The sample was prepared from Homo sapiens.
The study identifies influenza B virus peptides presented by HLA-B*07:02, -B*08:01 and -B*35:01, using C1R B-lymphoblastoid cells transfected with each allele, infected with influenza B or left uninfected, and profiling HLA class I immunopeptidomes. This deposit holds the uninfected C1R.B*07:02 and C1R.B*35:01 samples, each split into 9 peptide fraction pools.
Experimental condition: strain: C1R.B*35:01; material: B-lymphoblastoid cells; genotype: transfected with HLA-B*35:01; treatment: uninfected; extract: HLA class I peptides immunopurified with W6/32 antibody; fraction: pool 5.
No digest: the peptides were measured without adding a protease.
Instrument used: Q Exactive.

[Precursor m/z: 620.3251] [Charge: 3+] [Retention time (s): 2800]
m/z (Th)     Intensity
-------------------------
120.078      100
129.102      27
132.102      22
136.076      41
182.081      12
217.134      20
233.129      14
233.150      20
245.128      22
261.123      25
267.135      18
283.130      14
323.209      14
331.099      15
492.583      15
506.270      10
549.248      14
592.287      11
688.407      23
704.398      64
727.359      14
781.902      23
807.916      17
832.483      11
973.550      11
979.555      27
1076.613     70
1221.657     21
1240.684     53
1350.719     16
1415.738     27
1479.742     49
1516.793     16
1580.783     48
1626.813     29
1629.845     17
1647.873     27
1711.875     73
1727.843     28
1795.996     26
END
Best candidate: FPENLRHLKNTM[Oxidation]ETI (prob. 90%)
Molecular formula: C81H131N23O25S; Precursor mass error: +6.9 ppm; Matched intensity: 38%; Bonds covered: 5 of 14; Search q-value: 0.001; Protein: HLA class II histocompatibility antigen gamma chain (CD74, P04233); Position in protein: 162-176; Precursor neutral mass: 1857.953 Da
Fragment matches: {"120.078": "imm. F", "132.102": "y1", "217.134": "a2", "233.150": "y2", "245.128": "b2", "807.916": "y13++", "1350.719": "b11", "1479.742": "b12-H2O", "1626.813": "b13", "1647.873": "y14-CH4SO", "1711.875": "y14", "1727.843": "b14"}